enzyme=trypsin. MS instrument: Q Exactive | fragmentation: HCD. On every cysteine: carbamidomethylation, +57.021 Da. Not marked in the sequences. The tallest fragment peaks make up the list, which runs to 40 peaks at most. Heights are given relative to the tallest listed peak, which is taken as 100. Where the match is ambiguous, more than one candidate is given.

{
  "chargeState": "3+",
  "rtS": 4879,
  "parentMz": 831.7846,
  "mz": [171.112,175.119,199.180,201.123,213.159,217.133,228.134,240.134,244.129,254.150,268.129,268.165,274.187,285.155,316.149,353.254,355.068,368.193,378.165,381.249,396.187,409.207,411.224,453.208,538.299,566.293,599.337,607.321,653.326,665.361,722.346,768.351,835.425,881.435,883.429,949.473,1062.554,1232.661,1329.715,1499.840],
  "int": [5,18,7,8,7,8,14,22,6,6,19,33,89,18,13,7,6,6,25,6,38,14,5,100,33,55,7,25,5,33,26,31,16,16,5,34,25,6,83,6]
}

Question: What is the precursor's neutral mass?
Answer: Evaluating 3 × (m/z − 1.00728) gives 2492.332 Da.

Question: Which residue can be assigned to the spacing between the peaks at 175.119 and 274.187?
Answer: The residue matching the gap of 99.068 is valine (V), residue mass 99.068.

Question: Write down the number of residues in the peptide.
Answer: Number of residues: 24.

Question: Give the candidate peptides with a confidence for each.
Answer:
  (pyro)-QGVQGISDLIAVPGLINLDFADVR (confidence 0.99)

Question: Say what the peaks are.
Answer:
175.119 → y1
274.187 → y2
607.321 → y5
722.346 → y6
835.425 → y7
949.473 → y8
1062.554 → y9
1232.661 → y11
1329.715 → y12
665.361 → y12²⁺
268.129 → b3
396.187 → b4
453.208 → b5
566.293 → b6
653.326 → b7
768.351 → b8
881.435 → b9
240.134 → a3
368.193 → a4
538.299 → a6
171.112 → internal-GI
201.123 → internal-IS
228.134 → internal-VQ
254.150 → internal-VPG
268.165 → internal-AVP
285.155 → internal-GVQ
316.149 → internal-ISD
381.249 → internal-IAVP

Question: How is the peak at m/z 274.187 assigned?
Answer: The m/z 274.187 peak is y2, meaning the last 2 residues (VR), charge 1+.

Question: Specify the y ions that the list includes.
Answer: y1, y2, y5, y6, y7, y8, y9, y11 and y12.

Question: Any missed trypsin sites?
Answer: Missed cleavages: none.